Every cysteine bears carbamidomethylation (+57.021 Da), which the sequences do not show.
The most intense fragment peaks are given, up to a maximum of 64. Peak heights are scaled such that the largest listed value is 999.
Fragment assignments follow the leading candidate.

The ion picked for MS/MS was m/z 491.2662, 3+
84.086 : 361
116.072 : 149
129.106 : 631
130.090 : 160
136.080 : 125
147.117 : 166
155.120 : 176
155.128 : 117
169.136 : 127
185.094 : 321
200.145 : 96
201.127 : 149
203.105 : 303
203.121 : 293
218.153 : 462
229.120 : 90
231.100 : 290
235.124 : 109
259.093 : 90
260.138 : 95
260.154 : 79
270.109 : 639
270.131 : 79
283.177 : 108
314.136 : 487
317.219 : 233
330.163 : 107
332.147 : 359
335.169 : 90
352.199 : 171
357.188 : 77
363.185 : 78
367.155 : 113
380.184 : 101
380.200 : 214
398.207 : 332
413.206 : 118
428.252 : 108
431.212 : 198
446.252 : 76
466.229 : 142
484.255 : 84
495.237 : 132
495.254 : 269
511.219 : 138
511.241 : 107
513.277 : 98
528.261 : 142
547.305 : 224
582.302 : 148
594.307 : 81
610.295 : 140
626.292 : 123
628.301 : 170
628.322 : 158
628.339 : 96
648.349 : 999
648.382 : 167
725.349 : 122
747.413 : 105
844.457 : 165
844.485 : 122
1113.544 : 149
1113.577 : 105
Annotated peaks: y2+ +AK (218.153), y3+ +V (317.219), y4+ +E (446.252), y5+ +T (547.305), y6+ +T (648.349), y7+ +V (747.413), y8+ +P (844.485), y11+ +PGD (1113.577), b5+ (513.277), b6+ +D (628.322), b7++ +P (363.185), y2-NH3+ (201.127), y4-H2O+ (428.252), b6-H2O+ (610.295), a2+ (203.121), PGD internal (270.109), KPG internal (283.177), TTE-H2O internal (314.136), TEV internal (330.163), TTE internal (332.147), VTTE internal (431.212), PGDPV internal (466.229)
First choice: VMKPGDPVTTEVAK, probability 0.99
Mods: none; Molecular formula: C64H110N16O21S; Monoisotopic mass: 1470.7752 Da; Bond coverage: 9 of 13; Protein match: Bifunctional DNA-directed RNA polymerase subunit beta-beta' (rpoBC, O25806); Protein positions: 381-394; Organism: Helicobacter pylori; Neutral mass: 1470.777 Da

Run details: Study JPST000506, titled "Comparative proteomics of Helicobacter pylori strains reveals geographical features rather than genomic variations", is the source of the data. Experimental condition: organism: Helicobacter pylori. The peptides come from proteins digested with trypsin.